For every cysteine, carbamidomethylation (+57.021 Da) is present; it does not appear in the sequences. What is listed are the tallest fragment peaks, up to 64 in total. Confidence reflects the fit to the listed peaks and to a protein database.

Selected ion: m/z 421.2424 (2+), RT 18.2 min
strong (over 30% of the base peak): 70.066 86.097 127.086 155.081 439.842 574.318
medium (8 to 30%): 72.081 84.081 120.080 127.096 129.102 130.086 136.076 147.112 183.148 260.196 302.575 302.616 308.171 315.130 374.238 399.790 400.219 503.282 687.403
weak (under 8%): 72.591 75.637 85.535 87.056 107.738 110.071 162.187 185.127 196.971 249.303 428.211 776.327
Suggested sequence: GPIAENIK
Reliability: 99%
Next best: none found
Chemical formula: C37H64N10O12 | Monoisotopic mass: 840.4705 Da | Mass error: -0.3 ppm | Intensity explained: 70% | Cleavages seen: 6 of 7 | Protein's organism: Aspergillus brasiliensis | Observed mass: 840.470 Da
Peaks accounted for: {"147.112": "y(1)", "260.196": "y(2)", "374.238": "y(3)", "503.282": "y(4)", "574.318": "y(5)", "687.403": "y(6)", "155.081": "b(2)", "129.102": "y(1)-H2O", "130.086": "y(1)-NH3", "127.086": "a(2)", "185.127": "int IA", "315.130": "int AEN", "428.211": "int IAEN", "70.066": "immonium P", "84.081": "immonium K-NH3", "86.097": "immonium L/I", "87.056": "immonium N"}

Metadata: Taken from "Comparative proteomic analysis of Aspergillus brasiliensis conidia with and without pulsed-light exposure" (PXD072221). The analysed material came from Aspergillus brasiliensis CBS 101740. Experimental condition: strain: CBS 101740; material: conidia; treatment: untreated control; dose: 0 J/cm2. Digestion enzyme: trypsin. For these measurements the instrument was Q Exactive HF.